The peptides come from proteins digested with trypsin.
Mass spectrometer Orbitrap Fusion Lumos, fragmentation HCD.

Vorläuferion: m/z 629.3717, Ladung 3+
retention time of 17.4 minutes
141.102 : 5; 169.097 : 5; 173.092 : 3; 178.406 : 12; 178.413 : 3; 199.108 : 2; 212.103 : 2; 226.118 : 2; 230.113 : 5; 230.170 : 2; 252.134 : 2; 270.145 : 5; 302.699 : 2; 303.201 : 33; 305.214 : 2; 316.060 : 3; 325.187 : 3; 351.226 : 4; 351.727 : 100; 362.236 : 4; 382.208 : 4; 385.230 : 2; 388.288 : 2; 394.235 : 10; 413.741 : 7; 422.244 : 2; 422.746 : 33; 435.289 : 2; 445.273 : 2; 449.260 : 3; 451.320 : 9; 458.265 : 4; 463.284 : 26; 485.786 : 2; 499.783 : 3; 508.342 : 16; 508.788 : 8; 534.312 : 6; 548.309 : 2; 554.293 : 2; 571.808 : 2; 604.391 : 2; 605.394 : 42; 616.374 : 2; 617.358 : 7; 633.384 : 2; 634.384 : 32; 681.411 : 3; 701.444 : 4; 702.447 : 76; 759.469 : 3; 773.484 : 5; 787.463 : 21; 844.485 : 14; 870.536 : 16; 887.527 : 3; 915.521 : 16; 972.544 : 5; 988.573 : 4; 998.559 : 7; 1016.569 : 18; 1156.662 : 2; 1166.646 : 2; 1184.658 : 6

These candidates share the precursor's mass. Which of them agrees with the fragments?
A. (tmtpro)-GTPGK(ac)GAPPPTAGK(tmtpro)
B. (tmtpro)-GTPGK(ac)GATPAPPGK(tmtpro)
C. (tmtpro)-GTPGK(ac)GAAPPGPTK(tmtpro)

Candidate B: (tmtpro)-GTPGK(ac)GATPAPPGK(tmtpro). Per candidate, the matched b and y ions number 11 for A, 20 for B and 10 for C.

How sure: fairly high, 90%
Matched peaks:
351.727  y4(2+)
702.447  y4
605.394  y3
422.746  b6(2+)
303.201  y3(2+)
463.284  b2
787.463  b5
1016.569  b8
508.342  y2
870.536  y6
915.521  b7
844.485  b6
394.235  b5(2+)
451.320  y1
508.788  b8(2+)
413.741  b6-18(2+)
617.358  b4
998.559  b8-18
1184.658  b10
773.484  y5
230.113  int(GAT)
169.097  int(PA)
270.145  int(ATP)
141.102  int(PA-28)
458.265  b7(2+)
382.208  int(PGK(ac)G)
988.573  a8
362.236  b1
759.469  a5
887.527  a7
173.092  int(AT)
449.260  b7-18(2+)
499.783  b8-18(2+)
325.187  int(PGK(ac))
548.309  b9-18(2+)
305.214  whole tag
1156.662  a10
212.103  int(GAT-18)
435.289  a2
199.108  int(TP)
385.230  b5-18(2+)
554.293  int(PGK(ac)GAT)
445.273  b2-18
252.134  int(PPG)
1166.646  b10-18